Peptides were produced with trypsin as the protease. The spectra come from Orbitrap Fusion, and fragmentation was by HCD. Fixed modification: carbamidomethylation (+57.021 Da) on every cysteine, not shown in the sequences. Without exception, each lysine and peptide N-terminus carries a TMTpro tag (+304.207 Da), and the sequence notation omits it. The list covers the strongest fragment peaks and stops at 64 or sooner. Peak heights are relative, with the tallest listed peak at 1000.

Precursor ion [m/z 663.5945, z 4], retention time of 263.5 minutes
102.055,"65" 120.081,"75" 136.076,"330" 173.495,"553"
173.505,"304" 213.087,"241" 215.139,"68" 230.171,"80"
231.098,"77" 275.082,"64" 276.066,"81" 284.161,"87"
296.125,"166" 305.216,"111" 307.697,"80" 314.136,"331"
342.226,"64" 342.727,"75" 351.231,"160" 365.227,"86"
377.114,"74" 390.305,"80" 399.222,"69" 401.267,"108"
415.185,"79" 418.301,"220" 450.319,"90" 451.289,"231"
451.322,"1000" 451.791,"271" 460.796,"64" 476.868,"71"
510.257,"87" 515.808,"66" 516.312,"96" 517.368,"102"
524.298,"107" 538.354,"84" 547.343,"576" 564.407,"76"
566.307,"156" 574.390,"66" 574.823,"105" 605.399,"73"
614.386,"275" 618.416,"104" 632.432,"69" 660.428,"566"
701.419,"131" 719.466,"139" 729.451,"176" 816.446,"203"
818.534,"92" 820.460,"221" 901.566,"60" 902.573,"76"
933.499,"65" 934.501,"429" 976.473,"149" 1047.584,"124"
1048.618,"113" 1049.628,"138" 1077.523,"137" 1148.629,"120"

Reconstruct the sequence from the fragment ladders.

A neutral mass of 2650.349 Da follows from the precursor at m/z 663.5945 with charge 4+.

Series: y; read from: C-terminus; start: water plus a proton (19.018):
y1 451.322: +432.304 = K(+304.21)
y2 614.386: +163.064 = Y
y3 701.419: +87.033 = S
y4 816.446: +115.027 = D
y5 976.473: +160.027 = C(+57.02)
y6 1077.523: +101.050 = T
Whole peptide (MH+) minus the last y ion: 1573.83 = a gap (residues unknown)

b-ion series, N-terminus onward, starting at 1.007 (a proton):
b1 418.301: +417.294 = L/I with the terminal +304.21
b2 547.343: +129.042 = E
b3 660.428: +113.085 = L/I
b4 820.460: +160.032 = C(+57.02)
b5 934.501: +114.041 = N
b6 1047.584: +113.083 = L/I
b7 1148.629: +101.045 = T

Across the two ladders, b 1148.629 to the complement of y 1077.523: 426.21 = a gap (residues unknown)

Together the steps give LELCNLT{426.21}TCDSYK, with each open stretch written as its mass. Leu and Ile weigh the same, so both are written L.

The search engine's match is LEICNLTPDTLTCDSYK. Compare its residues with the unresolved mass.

The gap of 426.21 is PDTL, calculated 426.211.
Whole peptide: calculated 2650.348 Da, measured 2650.349.

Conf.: 99%
Fragment matches: 102.055 (immonium E), 136.076 (immonium Y), 213.087 (int. PD), 215.139 (int. LT), 275.082 (int. CN), 276.066 (int. CD), 296.125 (int. TPD-H2O), 305.216 (cleaved tag), 307.697 (y2^2+), 314.136 (int. TPD), 377.114 (int. TCD), 390.305 (a1), 415.185 (int. TPDT), 418.301 (b1), 451.322 (y1), 547.343 (b2), 614.386 (y2), 632.432 (a3), 660.428 (b3), 701.419 (y3), 816.446 (y4), 820.460 (b4), 934.501 (b5), 976.473 (y5), 1047.584 (b6), 1077.523 (y6), 1148.629 (b7)